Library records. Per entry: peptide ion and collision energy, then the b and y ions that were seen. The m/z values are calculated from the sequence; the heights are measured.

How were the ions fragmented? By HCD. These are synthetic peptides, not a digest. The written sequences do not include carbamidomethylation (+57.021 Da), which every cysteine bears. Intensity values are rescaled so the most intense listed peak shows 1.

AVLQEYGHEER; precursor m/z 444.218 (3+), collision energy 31
919.390 1.00 = y7
627.284 0.83 = y5
175.119 0.70 = y1
171.113 0.69 = b2
433.204 0.40 = y3
304.162 0.35 = y2
285.635 0.31 = y4^2
570.263 0.28 = y4
314.146 0.26 = y5^2
395.678 0.25 = y6^2
580.770 0.24 = y9^2
524.228 0.22 = y8^2
460.199 0.14 = y7^2
1047.449 0.10 = y8

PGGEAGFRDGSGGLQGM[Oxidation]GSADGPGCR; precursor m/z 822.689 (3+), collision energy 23
546.245 1.00 = y5
693.823 0.82 = b15^2
960.911 0.67 = b21^2
1080.420 0.60 = y11
876.363 0.59 = y9
795.852 0.48 = b17^2
661.272 0.39 = y6
661.285 0.39 = y13^2
1063.461 0.34 = y22^2
629.794 0.33 = b14^2
1027.942 0.30 = y21^2
722.334 0.30 = b16^2
732.309 0.29 = y7
1258.581 0.28 = b14
341.146 0.25 = b4
819.341 0.24 = y8
604.743 0.23 = y12^2
903.397 0.23 = b20^2
1185.003 0.21 = y25^2
540.714 0.18 = y11^2
867.879 0.18 = b19^2
412.183 0.18 = b5
489.224 0.16 = y4
1156.493 0.16 = y24^2
887.401 0.14 = b9
718.306 0.14 = y15^2
444.204 0.13 = b9^2
573.252 0.12 = b13^2
1386.640 0.12 = b15
1208.478 0.12 = y12
155.081 0.10 = b2
1023.398 0.10 = y10
512.203 0.10 = y10^2
989.421 0.10 = b22^2
1031.454 0.09 = b11
925.897 0.08 = y19^2
175.119 0.07 = y1
1145.497 0.07 = b13
999.431 0.07 = y20^2
772.374 0.05 = b8
335.150 0.04 = y2

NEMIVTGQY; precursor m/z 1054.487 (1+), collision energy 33
375.133 1.00 = b3
244.093 0.57 = b2
488.217 0.36 = b4
587.286 0.08 = b5
468.209 0.05 = y4
310.140 0.05 = y2
567.277 0.04 = y5
367.161 0.03 = y3
688.333 0.03 = b6
745.355 0.01 = b7
680.361 0.01 = y6
873.413 0.01 = b8
182.081 0.01 = y1

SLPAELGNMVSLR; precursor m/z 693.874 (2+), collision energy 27
593.816 1.00 = y11^2
776.408 0.18 = y7
889.492 0.10 = y8
1018.535 0.09 = y9
1186.625 0.08 = y11
1089.572 0.05 = y10
375.235 0.04 = y3
719.387 0.03 = y6
474.303 0.03 = y4
201.123 0.03 = b2
605.344 0.02 = y5
175.119 0.01 = y1
498.256 0.01 = b5
650.358 0.01 = y12^2
288.203 0.01 = y2
298.176 0.01 = b3
369.213 0.01 = b4
611.340 0.01 = b6
509.771 0.01 = y9^2
1012.513 0.01 = b10
545.290 0.01 = y10^2
445.250 0.01 = y8^2
913.445 0.01 = b9
668.361 0.01 = b7
1099.545 0.01 = b11

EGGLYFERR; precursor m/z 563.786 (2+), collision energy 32
499.264 1.00 = y8^2
175.119 0.49 = y1
331.220 0.44 = y2
244.093 0.26 = b3
952.452 0.18 = b8
470.754 0.16 = y7^2
607.331 0.13 = y4
770.394 0.12 = y5
357.177 0.11 = b4
385.701 0.10 = y5^2
442.243 0.08 = y6^2
796.351 0.05 = b7
187.071 0.05 = b2
667.309 0.04 = b6
520.240 0.04 = b5
304.169 0.03 = y4^2
460.263 0.03 = y3
940.500 0.01 = y7

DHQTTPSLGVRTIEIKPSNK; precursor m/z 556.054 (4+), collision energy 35
253.093 1.00 = b2
445.241 0.89 = y4
671.396 0.37 = y12^2
546.989 0.34 = y15^3
147.113 0.31 = y1
381.152 0.29 = b3
819.981 0.28 = y15^2
771.454 0.21 = y14^2
583.247 0.18 = b5
768.394 0.17 = b14^2
727.938 0.17 = y13^2
482.199 0.16 = b4
261.156 0.14 = y2
573.336 0.12 = y5
223.124 0.10 = y4^2
348.188 0.10 = y3
343.713 0.08 = y6^2
550.293 0.07 = b15^3
647.331 0.05 = b12^2
703.873 0.04 = b13^2
824.936 0.04 = b15^2
686.420 0.04 = y6
767.332 0.04 = b7
287.171 0.04 = y5^2
485.628 0.03 = y13^3
870.504 0.03 = y16^2
815.462 0.03 = y7
642.885 0.03 = y11^2
625.343 0.03 = b17^3
921.028 0.03 = y17^2
580.672 0.02 = y16^3
692.367 0.02 = b19^3
614.355 0.02 = y17^3
340.654 0.02 = b6^2
191.079 0.01 = b3^2

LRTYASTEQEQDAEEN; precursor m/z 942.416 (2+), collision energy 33
922.463 1.00 = b8
1422.650 0.89 = b12
1179.564 0.82 = b10
1050.521 0.72 = b9
605.341 0.62 = b5
133.061 0.54 = y1
1307.623 0.46 = b11
692.373 0.40 = b6
793.420 0.36 = b7
1622.729 0.35 = b14
1493.687 0.33 = b13
262.103 0.28 = y2
711.828 0.24 = b12^2
534.303 0.22 = b4
270.192 0.17 = b2
590.286 0.13 = b10^2
371.240 0.09 = b3
391.146 0.09 = y3
747.347 0.06 = b13^2
462.183 0.06 = y4
705.269 0.05 = y6
1751.772 0.04 = b15
654.315 0.04 = b11^2

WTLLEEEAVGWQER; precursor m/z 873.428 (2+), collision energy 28
675.321 1.00 = y5
1232.554 0.85 = y10
1103.512 0.65 = y9
1345.638 0.54 = y11
845.426 0.46 = y7
974.469 0.43 = y8
774.389 0.41 = y6
1458.722 0.33 = y12
288.134 0.25 = b2
432.220 0.20 = y3
401.218 0.19 = b3
618.299 0.16 = y4
514.302 0.10 = b4
175.119 0.09 = y1
643.345 0.08 = b5
1559.770 0.08 = y13
304.162 0.07 = y2
972.467 0.06 = b8
772.388 0.05 = b6
1071.536 0.05 = b9
901.430 0.05 = b7
729.865 0.02 = y12^2
1128.557 0.02 = b10
673.323 0.02 = y11^2

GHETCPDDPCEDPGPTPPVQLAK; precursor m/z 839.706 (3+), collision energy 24
552.824 1.00 = y11^2
752.466 0.40 = y7
912.315 0.33 = b8
1413.468 0.32 = b12
1104.641 0.31 = y11
585.203 0.22 = b10^2
585.209 0.22 = b5
475.787 0.18 = y9^2
950.567 0.17 = y9
803.401 0.15 = y15^2
1007.588 0.14 = y10
376.737 0.13 = y7^2
610.338 0.12 = y12^2
707.238 0.11 = b12^2
784.275 0.09 = b14^2
883.325 0.07 = b16^2
797.288 0.06 = b7
966.954 0.06 = y18^2
1219.668 0.05 = y12
1298.441 0.05 = b11
649.724 0.05 = b11^2
755.764 0.05 = b13^2
1567.542 0.04 = b14
853.514 0.04 = y8
218.150 0.04 = y2
459.293 0.03 = y4
655.414 0.03 = y6
425.178 0.03 = b4
1169.399 0.03 = b10
324.130 0.03 = b3
147.113 0.03 = y1
331.234 0.02 = y3
195.088 0.02 = b2
504.298 0.02 = y10^2
505.188 0.02 = b9^2
1009.368 0.01 = b9
1348.711 0.01 = y13
860.914 0.01 = y16^2
1765.643 0.01 = b16
1150.483 0.01 = b21^2
1029.912 0.01 = b19^2
1186.002 0.01 = b22^2
832.801 0.01 = b15^2
1046.969 0.01 = y19^2
456.661 0.01 = b8^2
682.261 0.01 = b6
931.851 0.01 = b17^2
1093.941 0.01 = b20^2
674.859 0.01 = y13^2

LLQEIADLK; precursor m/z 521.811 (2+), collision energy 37
260.197 1.00 = y2
446.261 0.49 = y4
559.345 0.32 = y5
147.113 0.32 = y1
375.224 0.31 = y3
688.388 0.30 = y6
227.175 0.26 = b2
816.446 0.25 = y7
929.530 0.09 = y8
355.234 0.07 = b3
484.277 0.06 = b4
280.176 0.02 = y5^2
408.727 0.01 = y7^2
783.425 0.01 = b7
465.269 0.01 = y8^2
597.361 0.01 = b5